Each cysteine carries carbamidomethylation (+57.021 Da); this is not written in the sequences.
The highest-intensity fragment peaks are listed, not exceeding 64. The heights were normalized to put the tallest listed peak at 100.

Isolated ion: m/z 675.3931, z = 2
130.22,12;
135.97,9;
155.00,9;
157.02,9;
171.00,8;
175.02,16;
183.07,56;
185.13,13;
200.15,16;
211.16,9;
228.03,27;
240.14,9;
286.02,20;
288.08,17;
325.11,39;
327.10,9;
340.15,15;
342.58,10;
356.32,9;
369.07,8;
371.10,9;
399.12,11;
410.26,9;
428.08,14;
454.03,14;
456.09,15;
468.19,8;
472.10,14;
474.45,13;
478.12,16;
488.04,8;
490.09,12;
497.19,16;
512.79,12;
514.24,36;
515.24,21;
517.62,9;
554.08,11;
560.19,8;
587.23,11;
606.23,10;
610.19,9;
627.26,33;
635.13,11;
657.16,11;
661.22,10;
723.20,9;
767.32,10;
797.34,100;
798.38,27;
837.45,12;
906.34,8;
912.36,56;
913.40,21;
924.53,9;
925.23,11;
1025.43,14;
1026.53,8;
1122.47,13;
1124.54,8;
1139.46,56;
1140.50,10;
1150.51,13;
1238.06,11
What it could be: {"PINLDGIIPELR": 0.99}
Elemental formula: C61H104N16O18
Calculated mass: 1348.7715 Da
Precursor mass error: +0.1 ppm
Explained intensity: 54%
Backbone bonds with an ion: 9 of 11
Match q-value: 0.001
From protein: Uncharacterized protein (Tery_4593, Q10W05)
Location: 280-291
Observed mass: 1348.772 Da
Explained peaks:
y1 175.02
y2 288.08
y4 514.24
y5 627.26
y7 797.34
y8 912.36
y9 1025.43
y10 1139.46
b2 211.16
b3 325.11
b6 610.19
b7 723.20
y1-H2O 157.02
y4-NH3 497.19
y10-NH3 1122.47
a2 183.07
a4 410.26
y3-H2O or y7++ 399.12
y7 iso1 798.38
y8 iso1 913.40
y9 iso1 1026.53
y10 iso1 1140.50

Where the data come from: The sample was sourced from Trichodesmium erythraeum IMS101. Recorded for this sample: strain: IMS101. Peptides were generated by digestion with trypsin. Run on Orbitrap Fusion. MS2 resolution: low (0.5 m/z tolerance).